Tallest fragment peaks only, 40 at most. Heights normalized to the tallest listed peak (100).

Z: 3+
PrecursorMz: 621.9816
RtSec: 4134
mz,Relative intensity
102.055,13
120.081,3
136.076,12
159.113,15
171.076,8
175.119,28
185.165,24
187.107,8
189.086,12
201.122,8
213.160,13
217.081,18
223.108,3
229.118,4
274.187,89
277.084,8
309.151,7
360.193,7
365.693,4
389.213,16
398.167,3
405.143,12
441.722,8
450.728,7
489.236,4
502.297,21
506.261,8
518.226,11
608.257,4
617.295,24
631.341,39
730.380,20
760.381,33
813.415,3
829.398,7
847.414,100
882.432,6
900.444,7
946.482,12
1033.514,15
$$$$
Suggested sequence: VLM(ox)EQLTSVSEELDVR [secure]
Modified residues: oxidation on M3; Precursor error: -3.5 ppm; Share of listed intensity explained: 90%; Species: Mus musculus
Annotated peaks: Imm-E = 102.055, int. SV-28 = 159.113, int. TS-18 = 171.076, y1 = 175.119, a2 = 185.165, int. SV = 187.107, int. TS = 189.086, int. LD-28 = 201.122, b2 = 213.160, int. SE = 217.081, int. LD = 229.118, y2 = 274.187, int. M(ox)E = 277.084, b3 = 360.193, y3 = 389.213, int. M(ox)EQ = 405.143, b4 = 489.236, y4 = 502.297, int. LM(ox)EQ = 518.226, b5 = 617.295, y5 = 631.341, b6 = 730.380, y6 = 760.381, b7-18 = 813.415, y7-18 = 829.398, y7 = 847.414, b8-18 = 900.444, y8 = 946.482, y9 = 1033.514

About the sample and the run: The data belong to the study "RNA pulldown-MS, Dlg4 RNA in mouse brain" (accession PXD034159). Derived from Mus musculus. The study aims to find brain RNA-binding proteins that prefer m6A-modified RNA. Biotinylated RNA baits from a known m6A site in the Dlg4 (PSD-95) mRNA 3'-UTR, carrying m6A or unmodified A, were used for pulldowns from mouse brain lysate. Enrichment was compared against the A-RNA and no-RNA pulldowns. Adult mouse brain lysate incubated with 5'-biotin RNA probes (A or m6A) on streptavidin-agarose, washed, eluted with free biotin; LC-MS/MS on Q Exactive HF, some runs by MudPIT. The sample: material: brain lysate; extract: RNA pulldown eluate (biotin elution). Digestion was done with trypsin. Recorded on Q Exactive HF.